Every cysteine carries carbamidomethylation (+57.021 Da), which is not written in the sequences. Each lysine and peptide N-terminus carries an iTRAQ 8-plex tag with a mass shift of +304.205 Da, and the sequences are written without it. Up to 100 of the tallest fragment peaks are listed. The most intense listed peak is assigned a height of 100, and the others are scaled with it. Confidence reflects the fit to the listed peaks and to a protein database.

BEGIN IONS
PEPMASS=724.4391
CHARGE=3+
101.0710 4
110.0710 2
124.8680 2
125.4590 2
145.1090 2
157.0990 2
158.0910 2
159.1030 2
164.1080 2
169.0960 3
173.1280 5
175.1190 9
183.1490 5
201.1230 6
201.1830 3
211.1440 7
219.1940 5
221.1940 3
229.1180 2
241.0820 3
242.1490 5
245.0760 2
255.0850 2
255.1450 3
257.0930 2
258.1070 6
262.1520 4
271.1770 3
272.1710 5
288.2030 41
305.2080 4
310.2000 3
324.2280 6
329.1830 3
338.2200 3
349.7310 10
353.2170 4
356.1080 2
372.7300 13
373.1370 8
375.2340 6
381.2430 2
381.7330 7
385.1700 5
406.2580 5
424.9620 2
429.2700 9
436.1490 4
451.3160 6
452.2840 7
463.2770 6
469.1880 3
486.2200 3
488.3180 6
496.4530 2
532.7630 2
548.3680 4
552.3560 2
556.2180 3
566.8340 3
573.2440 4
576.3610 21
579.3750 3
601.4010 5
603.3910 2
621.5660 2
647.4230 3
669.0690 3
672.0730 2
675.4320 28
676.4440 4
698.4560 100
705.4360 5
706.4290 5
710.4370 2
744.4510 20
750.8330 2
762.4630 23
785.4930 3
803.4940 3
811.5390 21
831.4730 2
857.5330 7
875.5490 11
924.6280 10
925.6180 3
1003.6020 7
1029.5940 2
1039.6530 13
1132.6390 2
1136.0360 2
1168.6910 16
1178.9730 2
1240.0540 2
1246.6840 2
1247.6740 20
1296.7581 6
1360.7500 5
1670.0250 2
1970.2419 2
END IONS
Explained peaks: {"y1 +R": 175.1190, "y2 +S": 262.1520, "y3 +I": 375.2340, "y4 +L": 488.3180, "y5 +L": 601.4010, "y6 +P": 698.4560, "y6++": 349.7310, "y7 +L": 811.5390, "y8 +L": 924.6280, "y9 +D": 1039.6530, "y10 +E": 1168.6910, "y11 +Q": 1296.7581, "b1 +T": 406.2580, "b2 +G": 463.2770, "b3 +L": 576.3610, "b4 +V": 675.4320, "b5 +S": 762.4630, "b6 +L": 875.5490, "b7 +Q": 1003.6020, "b8 +E": 1132.6390, "b9 +D": 1247.6740, "b10 +L": 1360.7500, "y1-NH3": 158.0910, "b5-H2O": 744.4510, "b6-H2O": 857.5330, "a3": 548.3680, "internal-SL-CO": 173.1280, "internal-LP-CO": 183.1490, "internal-SL": 201.1230, "internal-LP": 211.1440, "internal-DL": 229.1180, "internal-LQ": 242.1490, "internal-ED": 245.0760, "internal-QE": 258.1070, "internal-LLP": 324.2280, "internal-SLQ": 329.1830, "internal-QED": 373.1370, "internal-LQED": 486.2200, "imm Q": 101.0710}
Best candidate: TGLVSLQEDLLPLLISR (confident)
Theoretical neutral mass: 2170.2880 Da; Error: +3.4 ppm; Explained intensity: 65%; Bonds covered: 16 of 16; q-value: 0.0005; Protein match: Translation initiation factor eIF2B subunit gamma (PHATR_46656, B5Y3C7); Taxon: Phaeodactylum tricornutum

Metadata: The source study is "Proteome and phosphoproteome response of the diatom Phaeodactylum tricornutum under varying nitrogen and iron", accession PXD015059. Organism: Phaeodactylum tricornutum. The sample: material: cells. For digestion, trypsin was used. The peptides were measured on LTQ Orbitrap Velos.